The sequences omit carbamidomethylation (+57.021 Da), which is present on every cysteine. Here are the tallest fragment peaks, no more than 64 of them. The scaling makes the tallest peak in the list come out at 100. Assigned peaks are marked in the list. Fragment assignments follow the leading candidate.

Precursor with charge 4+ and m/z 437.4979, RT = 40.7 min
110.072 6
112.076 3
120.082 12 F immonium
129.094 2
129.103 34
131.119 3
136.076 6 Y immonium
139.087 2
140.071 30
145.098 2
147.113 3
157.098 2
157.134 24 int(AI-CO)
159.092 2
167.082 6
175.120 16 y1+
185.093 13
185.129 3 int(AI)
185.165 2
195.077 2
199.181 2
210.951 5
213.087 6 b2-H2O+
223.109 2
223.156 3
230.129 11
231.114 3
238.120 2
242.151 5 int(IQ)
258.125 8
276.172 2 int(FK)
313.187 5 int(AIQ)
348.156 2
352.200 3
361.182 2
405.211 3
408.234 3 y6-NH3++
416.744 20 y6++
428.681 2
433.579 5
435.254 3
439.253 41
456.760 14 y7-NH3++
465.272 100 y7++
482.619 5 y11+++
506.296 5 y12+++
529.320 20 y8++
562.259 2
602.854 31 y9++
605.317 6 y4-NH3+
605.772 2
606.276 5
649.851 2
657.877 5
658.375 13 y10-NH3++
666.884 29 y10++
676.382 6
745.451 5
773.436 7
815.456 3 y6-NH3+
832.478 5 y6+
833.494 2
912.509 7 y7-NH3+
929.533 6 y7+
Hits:
* ETAIQFKPPLYRQR 0.99
Molecular formula: C80H127N23O21; Theoretical neutral mass: 1745.9577 Da; Cleavages seen: 8 of 13; Protein match: Small RNA 2'-O-methyltransferase (HENMT1, Q5T8I9); Protein positions: 22-35

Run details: The sample was sourced from Homo sapiens. The proteins had been digested by trypsin. Tandem mass spectra were obtained by HCD.